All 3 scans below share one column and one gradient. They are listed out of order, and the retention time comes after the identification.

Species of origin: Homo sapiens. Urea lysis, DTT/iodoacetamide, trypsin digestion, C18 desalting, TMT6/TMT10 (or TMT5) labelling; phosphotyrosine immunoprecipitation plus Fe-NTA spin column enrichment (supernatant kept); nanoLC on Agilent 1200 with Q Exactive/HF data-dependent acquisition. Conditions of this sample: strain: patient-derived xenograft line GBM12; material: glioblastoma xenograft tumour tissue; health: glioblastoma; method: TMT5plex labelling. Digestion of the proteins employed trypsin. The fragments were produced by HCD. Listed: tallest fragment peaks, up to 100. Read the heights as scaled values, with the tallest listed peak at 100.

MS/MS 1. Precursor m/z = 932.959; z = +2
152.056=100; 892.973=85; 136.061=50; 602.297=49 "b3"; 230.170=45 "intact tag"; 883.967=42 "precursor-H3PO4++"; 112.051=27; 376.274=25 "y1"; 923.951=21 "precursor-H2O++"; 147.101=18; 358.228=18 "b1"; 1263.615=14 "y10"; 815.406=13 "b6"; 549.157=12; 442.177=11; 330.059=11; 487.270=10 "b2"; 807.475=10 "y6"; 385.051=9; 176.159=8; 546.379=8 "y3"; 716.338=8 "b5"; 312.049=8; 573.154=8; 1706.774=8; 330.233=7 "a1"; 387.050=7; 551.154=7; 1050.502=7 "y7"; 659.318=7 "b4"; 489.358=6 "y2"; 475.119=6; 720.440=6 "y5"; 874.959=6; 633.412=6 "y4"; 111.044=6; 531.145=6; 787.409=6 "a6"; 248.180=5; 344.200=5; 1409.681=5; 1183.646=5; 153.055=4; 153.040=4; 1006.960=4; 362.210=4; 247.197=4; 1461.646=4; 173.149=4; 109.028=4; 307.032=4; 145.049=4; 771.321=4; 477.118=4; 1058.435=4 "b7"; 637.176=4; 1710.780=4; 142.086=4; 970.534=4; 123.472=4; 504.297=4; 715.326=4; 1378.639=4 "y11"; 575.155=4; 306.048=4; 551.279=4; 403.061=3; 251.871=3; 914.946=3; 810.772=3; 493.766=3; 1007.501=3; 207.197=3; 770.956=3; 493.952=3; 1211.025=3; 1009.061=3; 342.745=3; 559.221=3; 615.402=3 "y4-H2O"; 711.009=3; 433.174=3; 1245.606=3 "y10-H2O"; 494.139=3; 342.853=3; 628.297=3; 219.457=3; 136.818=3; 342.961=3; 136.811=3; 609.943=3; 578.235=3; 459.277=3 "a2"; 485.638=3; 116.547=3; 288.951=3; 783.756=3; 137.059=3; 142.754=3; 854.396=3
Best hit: (+229.16)-QEDGGVY(+79.97)SSSGLK(+229.16)
Probability correct: 99%
tR = 41.4 min

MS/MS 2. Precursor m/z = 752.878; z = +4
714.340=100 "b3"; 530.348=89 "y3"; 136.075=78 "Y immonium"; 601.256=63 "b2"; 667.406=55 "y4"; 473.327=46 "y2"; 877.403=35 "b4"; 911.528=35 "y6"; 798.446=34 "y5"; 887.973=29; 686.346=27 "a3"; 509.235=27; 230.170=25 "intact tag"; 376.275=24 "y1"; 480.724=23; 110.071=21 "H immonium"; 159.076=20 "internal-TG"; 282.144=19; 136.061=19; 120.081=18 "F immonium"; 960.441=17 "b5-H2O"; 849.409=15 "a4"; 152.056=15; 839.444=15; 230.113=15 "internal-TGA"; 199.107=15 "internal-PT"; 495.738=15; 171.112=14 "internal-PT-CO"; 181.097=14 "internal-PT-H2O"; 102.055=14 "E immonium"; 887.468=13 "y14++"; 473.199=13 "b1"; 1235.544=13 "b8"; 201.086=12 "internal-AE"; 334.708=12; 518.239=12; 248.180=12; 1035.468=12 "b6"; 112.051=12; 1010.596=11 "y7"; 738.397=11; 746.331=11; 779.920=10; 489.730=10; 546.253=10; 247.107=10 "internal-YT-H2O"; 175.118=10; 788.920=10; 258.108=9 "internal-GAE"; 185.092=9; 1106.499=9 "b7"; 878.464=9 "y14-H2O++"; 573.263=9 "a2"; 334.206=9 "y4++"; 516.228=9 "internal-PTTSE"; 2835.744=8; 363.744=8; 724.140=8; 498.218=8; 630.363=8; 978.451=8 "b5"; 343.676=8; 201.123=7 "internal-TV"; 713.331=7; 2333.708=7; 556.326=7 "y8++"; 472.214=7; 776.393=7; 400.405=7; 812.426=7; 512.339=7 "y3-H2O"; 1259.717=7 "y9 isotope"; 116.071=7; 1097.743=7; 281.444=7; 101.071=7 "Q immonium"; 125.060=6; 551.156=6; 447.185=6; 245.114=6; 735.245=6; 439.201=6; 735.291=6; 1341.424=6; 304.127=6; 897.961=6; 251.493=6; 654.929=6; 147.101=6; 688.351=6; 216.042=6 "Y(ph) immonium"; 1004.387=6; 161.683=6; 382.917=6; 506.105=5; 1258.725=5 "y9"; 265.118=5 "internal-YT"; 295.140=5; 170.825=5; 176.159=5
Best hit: (+229.16)-Y(+79.97)QLYTGAEPTTSEFTVLMHGPK(+229.16)
Probability correct: 99%
tR = 93.5 min

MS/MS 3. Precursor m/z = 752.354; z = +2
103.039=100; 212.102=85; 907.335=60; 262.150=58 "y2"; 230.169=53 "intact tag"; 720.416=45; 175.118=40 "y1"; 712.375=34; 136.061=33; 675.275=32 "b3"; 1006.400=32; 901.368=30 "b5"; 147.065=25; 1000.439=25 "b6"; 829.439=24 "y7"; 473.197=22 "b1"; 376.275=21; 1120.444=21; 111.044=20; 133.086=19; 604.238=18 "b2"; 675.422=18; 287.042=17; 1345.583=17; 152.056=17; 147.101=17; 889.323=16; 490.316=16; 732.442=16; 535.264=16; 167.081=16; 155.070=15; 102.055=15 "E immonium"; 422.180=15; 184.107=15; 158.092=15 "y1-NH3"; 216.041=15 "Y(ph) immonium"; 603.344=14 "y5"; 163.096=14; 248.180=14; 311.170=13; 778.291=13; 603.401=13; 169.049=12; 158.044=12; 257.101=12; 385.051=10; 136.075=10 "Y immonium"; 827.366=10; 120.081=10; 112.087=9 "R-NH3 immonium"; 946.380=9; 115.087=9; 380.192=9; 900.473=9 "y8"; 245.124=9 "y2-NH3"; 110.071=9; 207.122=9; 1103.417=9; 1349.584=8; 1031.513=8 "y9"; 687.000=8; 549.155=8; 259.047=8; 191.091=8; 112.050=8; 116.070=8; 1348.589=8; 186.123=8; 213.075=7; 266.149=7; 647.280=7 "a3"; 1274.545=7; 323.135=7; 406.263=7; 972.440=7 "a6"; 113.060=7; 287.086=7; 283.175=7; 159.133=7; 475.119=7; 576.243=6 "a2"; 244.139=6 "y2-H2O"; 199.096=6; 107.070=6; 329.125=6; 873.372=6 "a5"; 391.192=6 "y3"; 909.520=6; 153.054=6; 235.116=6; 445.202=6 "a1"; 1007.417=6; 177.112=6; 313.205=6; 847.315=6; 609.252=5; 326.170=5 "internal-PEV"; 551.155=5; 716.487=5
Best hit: (+229.16)-Y(+79.97)MAPEVLESR
Probability correct: 90%
tR = 60.8 min